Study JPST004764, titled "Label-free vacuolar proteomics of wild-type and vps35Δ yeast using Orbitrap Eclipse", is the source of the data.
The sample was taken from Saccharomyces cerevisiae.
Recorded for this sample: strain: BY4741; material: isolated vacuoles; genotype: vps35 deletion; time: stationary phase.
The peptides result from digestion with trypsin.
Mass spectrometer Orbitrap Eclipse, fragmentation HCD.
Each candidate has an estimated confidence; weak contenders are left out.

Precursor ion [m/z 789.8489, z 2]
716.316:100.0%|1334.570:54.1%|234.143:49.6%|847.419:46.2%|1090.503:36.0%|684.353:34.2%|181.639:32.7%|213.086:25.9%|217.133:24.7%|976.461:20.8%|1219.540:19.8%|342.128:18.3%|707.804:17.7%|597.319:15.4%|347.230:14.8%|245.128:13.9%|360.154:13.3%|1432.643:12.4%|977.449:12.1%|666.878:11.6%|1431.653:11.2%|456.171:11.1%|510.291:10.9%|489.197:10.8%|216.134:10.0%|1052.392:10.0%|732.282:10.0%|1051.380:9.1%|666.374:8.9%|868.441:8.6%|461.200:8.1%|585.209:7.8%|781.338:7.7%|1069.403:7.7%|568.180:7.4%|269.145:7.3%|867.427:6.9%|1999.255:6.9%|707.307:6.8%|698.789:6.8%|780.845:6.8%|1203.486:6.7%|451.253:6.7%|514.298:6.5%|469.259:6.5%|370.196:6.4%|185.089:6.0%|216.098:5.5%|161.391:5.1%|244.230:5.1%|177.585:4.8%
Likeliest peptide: FPDENEYSSYLSK, almost certain, 99%
Mods: none; Formula: C71H99N15O26; Calculated monoisotopic mass: 1577.6886 Da; Mass error: -3.4 ppm; Bonds covered: 11 of 12; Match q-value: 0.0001; Protein match: A-factor-processing enzyme (STE23, Q06010); Position in protein: 131-143
Peak annotations: 234.143 (y(2)), 347.230 (y(3)), 510.291 (y(4)), 597.319 (y(5)), 684.353 (y(6)), 847.419 (y(7)), 976.461 (y(8)), 1090.503 (y(9)), 1219.540 (y(10)), 1334.570 (y(11)), 716.316 (y(12)^2), 245.128 (b(2)), 360.154 (b(3)), 489.197 (b(4)), 732.282 (b(6)), 1069.403 (b(9)), 216.134 (y(2)-H2O), 707.307 (y(12)-H2O^2), 707.804 (y(12)-NH3^2), 1052.392 (b(9)-NH3), 217.133 (a(2)), 461.200 (a(4)), 780.845 (parent-H2O^2), 781.338 (parent-NH3^2), 213.086 (int(PD)), 342.128 (int(PDE)), 456.171 (int(PDEN))